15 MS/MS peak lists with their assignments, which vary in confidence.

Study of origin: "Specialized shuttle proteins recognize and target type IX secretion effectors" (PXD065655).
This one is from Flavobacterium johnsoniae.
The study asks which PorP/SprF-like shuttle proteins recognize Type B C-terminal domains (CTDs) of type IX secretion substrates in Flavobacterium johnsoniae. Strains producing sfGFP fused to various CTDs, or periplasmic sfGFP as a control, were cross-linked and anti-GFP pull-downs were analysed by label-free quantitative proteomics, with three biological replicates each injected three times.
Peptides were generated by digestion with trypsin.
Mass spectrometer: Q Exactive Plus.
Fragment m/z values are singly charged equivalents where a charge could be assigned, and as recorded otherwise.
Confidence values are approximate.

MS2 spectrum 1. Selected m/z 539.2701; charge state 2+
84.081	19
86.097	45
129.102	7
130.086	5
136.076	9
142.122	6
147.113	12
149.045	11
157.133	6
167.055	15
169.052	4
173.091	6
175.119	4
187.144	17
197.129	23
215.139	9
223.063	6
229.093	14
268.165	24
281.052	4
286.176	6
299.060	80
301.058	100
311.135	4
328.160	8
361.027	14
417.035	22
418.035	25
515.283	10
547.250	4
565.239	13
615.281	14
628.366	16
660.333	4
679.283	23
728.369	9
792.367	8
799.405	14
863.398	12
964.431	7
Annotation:
175.119,y1 +R
565.239,y5
679.283,y6 +N
792.367,y7 +L
863.398,y8 +A
215.139,b2 +LT
286.176,b3 +A
615.281,y6-CH4SO
728.369,y7-CH4SO
799.405,y8-CH4SO
197.129,b2-H2O
268.165,b3-H2O
187.144,a2
86.097,imm. L/I
Best candidate: LTALNN[+0.9840]GM[+15.9949]AR (prob. 0.95)

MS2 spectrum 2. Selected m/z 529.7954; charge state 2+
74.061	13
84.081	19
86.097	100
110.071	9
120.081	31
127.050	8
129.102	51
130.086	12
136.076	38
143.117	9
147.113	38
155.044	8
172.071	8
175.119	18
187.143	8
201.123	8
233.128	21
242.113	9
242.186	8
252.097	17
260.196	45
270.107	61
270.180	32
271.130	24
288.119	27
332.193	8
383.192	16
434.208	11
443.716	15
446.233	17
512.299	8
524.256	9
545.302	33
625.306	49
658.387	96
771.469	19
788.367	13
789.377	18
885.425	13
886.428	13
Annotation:
147.113,y1 +K
332.193,y4 +GGA
446.233,y5 +N
545.302,y6 +V
658.387,y7 +I
771.469,y8 +I
288.119,b3 +[+27.9949]-GTT
129.102,y1-H2O
130.086,y1-NH3
201.123,y2-NH3
270.107,b3-H2O
383.192,b4-H2O
172.071,internal NG
74.061,imm. T
84.081,imm. K-NH3
86.097,imm. L/I
Best candidate: [+27.9949]-GTTIIVNGGAK (prob. 0.70); alternatively GT[+27.9949]TIIVNGGAK (prob. 0.10); alternatively GTT[+27.9949]IIVNGGAK (prob. 0.10)

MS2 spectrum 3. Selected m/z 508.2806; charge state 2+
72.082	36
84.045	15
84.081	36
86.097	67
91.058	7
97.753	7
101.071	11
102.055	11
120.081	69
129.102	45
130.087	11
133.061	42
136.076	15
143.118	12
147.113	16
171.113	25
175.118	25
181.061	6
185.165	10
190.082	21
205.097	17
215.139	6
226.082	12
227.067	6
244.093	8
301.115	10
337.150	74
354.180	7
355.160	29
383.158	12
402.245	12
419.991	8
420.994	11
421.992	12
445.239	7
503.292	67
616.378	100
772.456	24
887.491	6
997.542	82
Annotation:
175.118,y1 +R
402.245,y3 +VQ
503.292,y4 +T
616.378,y5 +L
772.456,y7 +GV
887.491,y8 +N[+0.9840]
244.093,b2 +QN[+0.9840]
301.115,b3 +G
226.082,b2-H2O
227.067,b2-NH3
383.158,b4-NH3
101.071,a1
72.082,imm. V
84.045,imm. Q-NH3
86.097,imm. L/I
Best candidate: QN[+0.9840]GVLTVQR (prob. 0.99)

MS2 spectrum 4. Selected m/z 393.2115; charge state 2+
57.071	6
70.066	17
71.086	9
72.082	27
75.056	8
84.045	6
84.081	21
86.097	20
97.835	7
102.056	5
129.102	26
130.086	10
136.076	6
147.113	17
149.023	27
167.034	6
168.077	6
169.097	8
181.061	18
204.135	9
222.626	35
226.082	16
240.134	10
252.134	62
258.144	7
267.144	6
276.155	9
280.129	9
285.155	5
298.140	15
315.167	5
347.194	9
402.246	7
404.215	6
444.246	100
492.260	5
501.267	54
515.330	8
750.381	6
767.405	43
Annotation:
147.113,y1 +K
276.155,y2 +E
347.194,y3 +A
444.246,y4 +P
222.626,y4++
129.102,y1-H2O
130.086,y1-NH3
258.144,y2-H2O
226.082,b2-NH3
492.260,b5-H2O
280.129,internal PAE-H2O
298.140,internal PAE
70.066,imm. P
72.082,imm. V
84.045,imm. E-H2O
84.081,imm. K-NH3
102.056,imm. E
Best candidate: [+57.0215]-QGVPAEK (prob. 0.35)

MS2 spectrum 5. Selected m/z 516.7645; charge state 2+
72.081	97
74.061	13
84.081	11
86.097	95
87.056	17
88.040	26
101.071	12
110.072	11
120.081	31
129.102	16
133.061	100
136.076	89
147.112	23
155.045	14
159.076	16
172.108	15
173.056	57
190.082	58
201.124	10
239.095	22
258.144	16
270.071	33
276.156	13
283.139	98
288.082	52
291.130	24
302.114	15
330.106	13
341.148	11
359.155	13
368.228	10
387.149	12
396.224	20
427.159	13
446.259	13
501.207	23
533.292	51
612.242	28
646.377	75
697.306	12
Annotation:
147.112,y1 +K
276.156,y2 +E
446.259,y4 +GL
533.292,y5 +S
646.377,y6 +I
173.056,b2 +GS[+27.9949]
288.082,b3 +D
387.149,b4 +V
129.102,y1-H2O
258.144,y2-H2O
155.045,b2-H2O
270.071,b3-H2O
359.155,a4
201.124,internal IS
72.081,imm. V
84.081,imm. K-NH3
86.097,imm. L/I
88.040,imm. D
Best candidate: GS[+27.9949]DVISGLEK (prob. 0.45); alternatively [+27.9949]-GSDVISGLEK (prob. 0.40)

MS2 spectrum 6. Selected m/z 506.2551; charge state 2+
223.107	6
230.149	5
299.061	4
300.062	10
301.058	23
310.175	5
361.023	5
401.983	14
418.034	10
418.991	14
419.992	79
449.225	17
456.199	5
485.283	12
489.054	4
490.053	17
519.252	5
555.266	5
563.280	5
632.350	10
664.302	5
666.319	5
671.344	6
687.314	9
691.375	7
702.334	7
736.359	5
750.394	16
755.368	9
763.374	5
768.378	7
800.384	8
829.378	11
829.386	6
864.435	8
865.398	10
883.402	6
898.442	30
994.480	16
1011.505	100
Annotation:
310.175,y2 +YK
750.394,y5 +H[+57.0215]VF
864.435,y6 +N
456.199,b3 +FNH[+57.0215]
555.266,b4 +V
702.334,b5 +F
865.398,b6 +Y
1011.505,parent
Best candidate: FNH[+57.0215]VFYK (prob. 0.40)

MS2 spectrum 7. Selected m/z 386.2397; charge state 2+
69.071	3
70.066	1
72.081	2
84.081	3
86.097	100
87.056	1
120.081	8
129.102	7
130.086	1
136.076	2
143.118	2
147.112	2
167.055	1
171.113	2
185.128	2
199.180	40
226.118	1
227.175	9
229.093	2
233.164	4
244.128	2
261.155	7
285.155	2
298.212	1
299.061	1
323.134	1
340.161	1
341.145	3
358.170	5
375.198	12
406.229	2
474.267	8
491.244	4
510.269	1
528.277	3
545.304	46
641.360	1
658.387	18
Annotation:
147.112,y1 +K
261.155,y2 +N
375.198,y3 +N
474.267,y4 +V
545.304,y5 +A
658.387,y6 +L
227.175,b2 +IL
298.212,b3 +A
129.102,y1-H2O
130.086,y1-NH3
244.128,y2-NH3
358.170,y3-NH3
528.277,y5-NH3
641.360,y6-NH3
199.180,a2
143.118,internal AV-CO
171.113,internal AV
185.128,internal LA
229.093,internal NN
285.155,internal AVN
72.081,imm. V
84.081,imm. K-NH3
86.097,imm. L/I
87.056,imm. N
Best candidate: ILAVNNK (prob. 0.99)

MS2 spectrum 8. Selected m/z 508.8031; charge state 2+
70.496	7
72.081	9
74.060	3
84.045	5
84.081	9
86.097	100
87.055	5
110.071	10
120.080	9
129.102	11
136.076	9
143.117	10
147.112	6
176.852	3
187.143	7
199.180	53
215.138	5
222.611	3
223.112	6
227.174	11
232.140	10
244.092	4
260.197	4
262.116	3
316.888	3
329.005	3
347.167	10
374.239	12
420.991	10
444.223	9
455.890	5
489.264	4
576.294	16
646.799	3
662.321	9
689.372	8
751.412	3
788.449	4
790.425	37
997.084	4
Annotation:
147.112,y1 +K
260.197,y2 +L
374.239,y3 +N
489.264,y4 +N[+0.9840]
576.294,y5 +S
689.372,y6 +I
790.425,y7 +T
227.174,b2 +II
129.102,y1-H2O
199.180,a2
187.143,internal IT-CO
215.138,internal IT
74.060,imm. T
84.081,imm. K-NH3
86.097,imm. L/I
87.055,imm. N
Best candidate: IITISN[+0.9840]NLK (prob. 0.95)

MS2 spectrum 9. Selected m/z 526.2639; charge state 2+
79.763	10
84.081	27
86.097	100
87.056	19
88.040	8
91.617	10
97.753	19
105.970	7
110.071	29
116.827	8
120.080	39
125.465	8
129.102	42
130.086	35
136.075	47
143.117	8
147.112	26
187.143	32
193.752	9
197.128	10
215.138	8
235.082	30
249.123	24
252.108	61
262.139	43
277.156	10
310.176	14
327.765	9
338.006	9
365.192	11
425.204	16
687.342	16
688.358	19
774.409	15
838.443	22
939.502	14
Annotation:
147.112,y1 +K
262.139,y2 +D
425.204,y3 +Y
252.108,b2 +NH
365.192,b3 +I
129.102,y1-H2O
130.086,y1-NH3
235.082,b2-NH3
87.056,a1
277.156,internal IY
84.081,imm. K-NH3
86.097,imm. L/I
88.040,imm. D
110.071,imm. H
136.075,imm. Y
Best candidate: NHIYVYDK (prob. 0.98)

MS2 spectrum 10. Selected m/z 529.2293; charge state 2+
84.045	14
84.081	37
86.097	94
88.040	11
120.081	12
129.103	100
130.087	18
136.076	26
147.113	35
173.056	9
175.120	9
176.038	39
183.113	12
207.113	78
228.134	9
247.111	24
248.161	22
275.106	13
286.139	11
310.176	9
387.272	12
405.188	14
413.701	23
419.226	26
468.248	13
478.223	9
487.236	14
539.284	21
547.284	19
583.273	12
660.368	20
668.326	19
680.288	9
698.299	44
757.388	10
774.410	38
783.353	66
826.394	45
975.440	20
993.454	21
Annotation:
147.113,y1 +K
248.161,y2 +T
539.284,y4 +YQ
668.326,y5 +E
783.353,y6 +D
176.038,b1 +[+27.9949]-M[+15.9949]
275.106,b2 +V
129.103,y1-H2O
130.087,y1-NH3
247.111,a2
84.045,imm. E-H2O
84.081,imm. K-NH3
88.040,imm. D
136.076,imm. Y
Best candidate: [+27.9949]-M[+15.9949]VDEYQTK (prob. 0.90)

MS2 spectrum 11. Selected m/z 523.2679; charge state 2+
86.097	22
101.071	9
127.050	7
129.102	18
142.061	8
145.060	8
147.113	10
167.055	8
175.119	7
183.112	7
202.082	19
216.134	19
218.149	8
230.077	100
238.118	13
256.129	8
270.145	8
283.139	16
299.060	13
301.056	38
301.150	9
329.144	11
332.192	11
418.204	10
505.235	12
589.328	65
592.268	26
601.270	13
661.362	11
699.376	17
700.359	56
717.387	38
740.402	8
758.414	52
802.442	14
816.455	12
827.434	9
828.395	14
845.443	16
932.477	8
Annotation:
147.113,y1 +K
218.149,y2 +A
332.192,y3 +N
589.328,y6 +GSL
717.387,y7 +Q
816.455,y8 +V
230.077,b2 +D[+57.0215]G
329.144,b3 +V
129.102,y1-H2O
699.376,y7-H2O
700.359,y7-NH3
145.060,a1
202.082,a2
301.150,a3
86.097,imm. L/I
101.071,imm. Q
Best candidate: D[+57.0215]GVQGSLNAK (prob. 0.45); alternatively [+57.0215]-DGVQGSLNAK (prob. 0.30)

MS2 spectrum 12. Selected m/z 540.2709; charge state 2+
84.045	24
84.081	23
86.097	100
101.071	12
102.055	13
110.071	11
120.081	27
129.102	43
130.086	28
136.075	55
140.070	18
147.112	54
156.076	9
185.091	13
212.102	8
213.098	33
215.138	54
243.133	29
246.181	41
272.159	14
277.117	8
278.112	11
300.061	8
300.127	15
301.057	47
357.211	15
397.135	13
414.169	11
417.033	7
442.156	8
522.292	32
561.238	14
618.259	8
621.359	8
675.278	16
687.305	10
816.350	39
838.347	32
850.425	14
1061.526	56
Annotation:
147.112,y1 +K
246.181,y2 +V
522.292,y4 +FE
621.359,y5 +V
850.425,y7 +NN[+0.9840]
129.102,y1-H2O
130.086,y1-NH3
357.211,y3-H2O
212.102,b2-H2O
442.156,b4-NH3
687.305,b6-H2O
816.350,b7-H2O
101.071,a1
84.045,imm. E-H2O
84.081,imm. K-NH3
102.055,imm. E
120.081,imm. F
Best candidate: QTNN[+0.9840]VFEVK (prob. 0.50); alternatively QTN[+0.9840]NVFEVK (prob. 0.45)

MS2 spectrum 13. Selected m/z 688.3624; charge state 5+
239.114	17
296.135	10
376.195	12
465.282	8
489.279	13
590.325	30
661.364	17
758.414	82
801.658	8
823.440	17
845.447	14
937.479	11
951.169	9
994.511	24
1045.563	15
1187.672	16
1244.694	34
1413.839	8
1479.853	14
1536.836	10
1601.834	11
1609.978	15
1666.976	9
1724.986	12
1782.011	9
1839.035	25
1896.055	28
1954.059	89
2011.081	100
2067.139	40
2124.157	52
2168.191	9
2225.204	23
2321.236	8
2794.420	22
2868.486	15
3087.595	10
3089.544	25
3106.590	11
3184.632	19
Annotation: nothing assigned
Best candidate: no confident match

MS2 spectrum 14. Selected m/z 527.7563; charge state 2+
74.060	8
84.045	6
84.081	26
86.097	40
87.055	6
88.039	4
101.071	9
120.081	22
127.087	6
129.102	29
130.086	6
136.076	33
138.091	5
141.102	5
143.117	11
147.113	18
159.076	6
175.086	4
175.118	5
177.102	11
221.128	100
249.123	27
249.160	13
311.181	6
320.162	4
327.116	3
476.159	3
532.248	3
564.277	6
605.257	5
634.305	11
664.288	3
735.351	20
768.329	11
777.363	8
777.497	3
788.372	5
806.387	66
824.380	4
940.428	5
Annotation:
147.113,y1 +K
634.305,y5
735.351,y6 +T
806.387,y7 +A
249.123,b2 +TF
320.162,b3 +A
129.102,y1-H2O
130.086,y1-NH3
788.372,y7-H2O
605.257,b6-H2O
74.060,a1
221.128,a2
476.159,internal TSDD[+57.0215]
84.081,imm. K-NH3
86.097,imm. L/I
88.039,imm. D
120.081,imm. F
Best candidate: TFATSDD[+57.0215]LK (prob. 0.55); alternatively TFATSD[+57.0215]DLK (prob. 0.20)

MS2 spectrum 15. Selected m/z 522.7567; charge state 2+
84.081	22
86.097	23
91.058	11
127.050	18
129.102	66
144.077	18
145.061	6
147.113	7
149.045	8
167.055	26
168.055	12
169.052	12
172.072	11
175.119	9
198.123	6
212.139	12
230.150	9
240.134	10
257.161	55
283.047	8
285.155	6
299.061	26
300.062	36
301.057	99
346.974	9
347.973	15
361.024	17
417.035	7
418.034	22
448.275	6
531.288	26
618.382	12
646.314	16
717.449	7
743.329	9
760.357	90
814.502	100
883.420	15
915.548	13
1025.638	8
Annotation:
175.119,y1 +R
531.288,y5
646.314,y6 +D
760.357,y7 +N
172.072,b1 +[+57.0215]-N
285.155,b2 +I
743.329,y7-NH3
144.077,a1
257.161,a2
86.097,imm. L/I
Best candidate: [+57.0215]-NINDGEAVR (prob. 0.85)